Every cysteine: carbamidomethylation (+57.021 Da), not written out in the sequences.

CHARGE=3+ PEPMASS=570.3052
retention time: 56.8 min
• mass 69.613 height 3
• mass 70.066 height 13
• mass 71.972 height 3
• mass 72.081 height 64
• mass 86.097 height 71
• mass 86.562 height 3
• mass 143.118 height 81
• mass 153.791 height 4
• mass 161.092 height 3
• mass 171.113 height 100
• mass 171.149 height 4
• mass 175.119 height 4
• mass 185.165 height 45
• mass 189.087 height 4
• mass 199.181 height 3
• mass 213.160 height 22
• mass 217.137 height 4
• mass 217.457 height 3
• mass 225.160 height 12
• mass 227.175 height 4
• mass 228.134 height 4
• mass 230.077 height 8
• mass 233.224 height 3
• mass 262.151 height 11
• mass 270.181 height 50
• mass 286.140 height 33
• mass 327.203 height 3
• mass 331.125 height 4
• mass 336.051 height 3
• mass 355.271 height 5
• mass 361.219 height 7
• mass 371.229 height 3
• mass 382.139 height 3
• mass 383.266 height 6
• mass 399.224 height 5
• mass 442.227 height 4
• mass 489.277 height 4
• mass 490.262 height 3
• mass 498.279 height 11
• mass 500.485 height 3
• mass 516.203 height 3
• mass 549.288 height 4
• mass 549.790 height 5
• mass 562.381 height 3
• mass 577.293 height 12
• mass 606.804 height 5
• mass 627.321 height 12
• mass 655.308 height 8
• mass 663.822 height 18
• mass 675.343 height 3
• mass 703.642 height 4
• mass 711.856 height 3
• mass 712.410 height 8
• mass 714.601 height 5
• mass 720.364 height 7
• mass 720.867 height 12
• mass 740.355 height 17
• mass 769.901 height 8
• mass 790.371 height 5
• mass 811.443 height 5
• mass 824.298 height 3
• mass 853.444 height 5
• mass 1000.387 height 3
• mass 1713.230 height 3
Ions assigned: 175.119 -> y1 | 262.151 -> y2 | 361.219 -> y3 | 498.279 -> y4 | 627.321 -> y5 | 811.443 -> y7 | 549.288 -> y10^2 | 606.804 -> y11^2 | 663.822 -> y12^2 | 720.364 -> y13^2 | 769.901 -> y14^2 | 171.113 -> b2 | 270.181 -> b3 | 383.266 -> b4 | 655.308 -> y12-NH3^2 | 711.856 -> y13-NH3^2 | 143.118 -> a2 | 355.271 -> a4 | 185.165 -> internal-VI-CO | 213.160 -> internal-VI | 228.134 -> internal-IN | 230.077 -> internal-ND | 327.203 -> internal-VIN | 331.125 -> internal-NDT | 442.227 -> internal-VIND | 72.081 -> V immonium | 86.097 -> L/I immonium | 549.790 -> y10^2+i | 720.867 -> y13^2+i
Top hit: AVVINDTNAAIEHVSR
Est. probability: 0.99
Other contenders: none
Modifications: none
Elemental formula: C72H121N23O25
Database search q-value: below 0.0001
From protein: Pyruvate carboxylase (CNAG_05907, J9VP17)
Taxon: Cryptococcus neoformans
Precursor neutral mass: 1707.894 Da

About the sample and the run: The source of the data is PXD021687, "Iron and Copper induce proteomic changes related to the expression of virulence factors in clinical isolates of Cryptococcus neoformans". This sample is of Cryptococcus neoformans VNI origin. Cells were broken by bead beating in lysis buffer and the cytoplasmic extract was cleaned on a concentrator gel. Proteins were reduced, alkylated and digested in-gel with trypsin. Label-free nanoLC-MS/MS was run on an EASY-nLC1000 with a Q Exactive HF. Experimental condition: strain: clinical isolate 2807 (VNI); material: cytoplasmic protein extract of yeast cells; medium: minimal medium. The peptides result from digestion with trypsin. Instrument for these spectra: Q Exactive HF.